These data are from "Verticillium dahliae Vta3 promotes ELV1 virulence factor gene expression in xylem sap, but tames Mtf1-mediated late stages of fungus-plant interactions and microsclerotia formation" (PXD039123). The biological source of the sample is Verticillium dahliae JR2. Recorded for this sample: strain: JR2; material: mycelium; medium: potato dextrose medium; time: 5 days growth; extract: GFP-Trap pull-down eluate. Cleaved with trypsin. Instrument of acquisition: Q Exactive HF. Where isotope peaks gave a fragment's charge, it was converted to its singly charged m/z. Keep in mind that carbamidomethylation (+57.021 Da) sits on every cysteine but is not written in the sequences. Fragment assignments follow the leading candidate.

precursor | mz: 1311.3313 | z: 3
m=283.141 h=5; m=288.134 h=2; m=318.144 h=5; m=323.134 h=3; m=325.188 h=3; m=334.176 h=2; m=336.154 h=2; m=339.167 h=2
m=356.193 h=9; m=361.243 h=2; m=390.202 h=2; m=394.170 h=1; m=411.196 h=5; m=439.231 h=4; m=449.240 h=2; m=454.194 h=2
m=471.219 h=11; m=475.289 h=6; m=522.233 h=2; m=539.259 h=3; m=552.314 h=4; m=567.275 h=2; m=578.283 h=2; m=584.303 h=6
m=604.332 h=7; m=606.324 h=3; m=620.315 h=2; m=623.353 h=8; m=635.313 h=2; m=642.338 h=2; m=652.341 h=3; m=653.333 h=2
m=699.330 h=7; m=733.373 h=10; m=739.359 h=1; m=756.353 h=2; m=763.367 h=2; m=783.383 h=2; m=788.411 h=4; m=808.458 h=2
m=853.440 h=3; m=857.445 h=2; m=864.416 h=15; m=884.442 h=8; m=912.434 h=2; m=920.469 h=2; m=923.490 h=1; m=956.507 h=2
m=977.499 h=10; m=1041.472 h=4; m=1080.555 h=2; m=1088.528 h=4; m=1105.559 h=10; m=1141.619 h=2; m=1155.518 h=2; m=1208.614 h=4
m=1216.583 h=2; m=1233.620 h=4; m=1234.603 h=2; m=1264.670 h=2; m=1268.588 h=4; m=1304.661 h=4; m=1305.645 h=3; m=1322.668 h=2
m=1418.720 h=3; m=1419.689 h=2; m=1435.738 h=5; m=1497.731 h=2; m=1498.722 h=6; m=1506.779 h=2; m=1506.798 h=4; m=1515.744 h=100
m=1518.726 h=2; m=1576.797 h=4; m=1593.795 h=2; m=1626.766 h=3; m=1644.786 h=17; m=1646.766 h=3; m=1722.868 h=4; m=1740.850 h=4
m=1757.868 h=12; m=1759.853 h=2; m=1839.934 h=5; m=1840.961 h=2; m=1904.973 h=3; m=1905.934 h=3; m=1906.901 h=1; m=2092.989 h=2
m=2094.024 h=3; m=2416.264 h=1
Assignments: y3+ +LTK at 361.24, y4+ +N at 475.29, y5+ +E at 604.33, y6+ +E at 733.37, y7+ +M at 864.42, y8+ +L at 977.50, y9+ +Q at 1105.56, y10+ +Q at 1233.62, y11+ +A at 1304.66, y12+ +N at 1418.72, y13+ +P at 1515.74, y14+ +E at 1644.79, y15+ +L at 1757.87, y16+ +F at 1904.97, y18+ +ST at 2092.99, y23++ at 1305.65, b3+ +NQL at 356.19, b4+ +D at 471.22, b5+ +L at 584.30, b6+ +D at 699.33, b7+ +G at 756.35, b8+ +K at 884.44, b11+ +PNL at 1208.61, b12+ +N at 1322.67, b13+ +L at 1435.74, b14+ +A at 1506.80, b15+ +S at 1593.80, b17+ +FV at 1839.93, b17++ at 920.47, y9-NH3+ at 1088.53, y10-NH3+ at 1216.58, y13-H2O+ at 1497.73, y13-NH3+ at 1498.72, y14-H2O+ at 1626.77, y15-NH3+ at 1740.85, b3-NH3+ at 339.17, b4-NH3+ at 454.19, b5-NH3+ at 567.28, b10-H2O++ at 539.26, b12-NH3++ at 653.33, b15-NH3+ at 1576.80, b15-H2O++ at 788.41, b16-H2O+ at 1722.87, PNA internal at 283.14, STF-H2O internal at 318.14, PNL internal at 325.19, SFV internal at 334.18, STF internal at 336.15, FLE internal at 390.20, PNAQ internal at 411.20, PNLN internal at 439.23, STFL internal at 449.24, PNLNL internal at 552.31, PNLNLA internal at 623.35, PNAQQL internal at 652.34
Suggested sequence: NQLDLDGKPNLNLASFVSTFLEPNAQQLMEENLTK, confident, 99%
Formula: C172H275N45O58S; Calculated monoisotopic mass: 3930.9673 Da; Residues the ladder does not order: N1-L3, P9-L11, F16-V17, S18-T19, L33-K35